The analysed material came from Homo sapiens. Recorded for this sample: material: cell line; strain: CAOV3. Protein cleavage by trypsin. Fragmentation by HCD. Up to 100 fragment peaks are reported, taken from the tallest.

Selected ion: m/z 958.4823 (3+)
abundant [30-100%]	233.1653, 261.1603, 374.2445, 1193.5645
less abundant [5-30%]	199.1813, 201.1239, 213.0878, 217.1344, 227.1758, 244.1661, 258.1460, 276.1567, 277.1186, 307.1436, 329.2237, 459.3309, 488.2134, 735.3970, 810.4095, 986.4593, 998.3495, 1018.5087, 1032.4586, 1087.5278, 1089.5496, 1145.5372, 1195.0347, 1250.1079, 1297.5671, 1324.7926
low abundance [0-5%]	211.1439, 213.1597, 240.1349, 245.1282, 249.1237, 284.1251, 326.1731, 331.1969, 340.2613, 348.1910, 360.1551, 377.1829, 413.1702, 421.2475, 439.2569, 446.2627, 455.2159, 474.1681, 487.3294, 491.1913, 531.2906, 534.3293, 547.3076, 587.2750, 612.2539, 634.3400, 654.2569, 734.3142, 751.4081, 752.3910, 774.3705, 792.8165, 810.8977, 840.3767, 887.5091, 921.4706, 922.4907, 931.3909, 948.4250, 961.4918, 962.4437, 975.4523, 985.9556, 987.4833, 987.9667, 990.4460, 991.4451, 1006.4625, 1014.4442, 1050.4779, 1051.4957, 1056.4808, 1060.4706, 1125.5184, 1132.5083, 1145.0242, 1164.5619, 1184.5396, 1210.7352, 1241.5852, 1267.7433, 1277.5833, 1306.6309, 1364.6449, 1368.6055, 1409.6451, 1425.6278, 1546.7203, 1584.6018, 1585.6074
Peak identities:
276.16 y2
446.26 y4
547.31 y5
634.34 y6
735.40 y7
961.49 y9
1018.51 y10
1089.55 y11
1546.72 y15
987.48 y19²⁺
1087.53 y21²⁺
1145.02 y22²⁺
1193.56 y23²⁺
1250.11 y24²⁺
1306.63 y25²⁺
261.16 b2
374.24 b3
487.33 b4
258.15 y2-H2O
1184.54 y23-H2O²⁺
1241.59 y24-NH3²⁺
233.17 a2
199.18 LL-CO internal
211.14 LP internal
213.09 PD internal
227.18 LL internal
284.13 PDA internal
326.17 LPD internal
340.26 LLL internal
413.17 PDAE internal
439.26 LLPD internal
Best candidate: FLLLPDAEAQLDREGDAGPETSTAVEK selected as M+1 90%
Mods: none | Bond coverage: 15 of 26 | Protein match: Transmembrane protein 128 (TMEM128, Q5BJH2) | Residues: 14-40 | Taxon: Homo sapiens | Order not fixed by the main ion series: F1-L2, A7-E8, A9-D12, R13-D16, P19-E20, A24-V25, E26-K27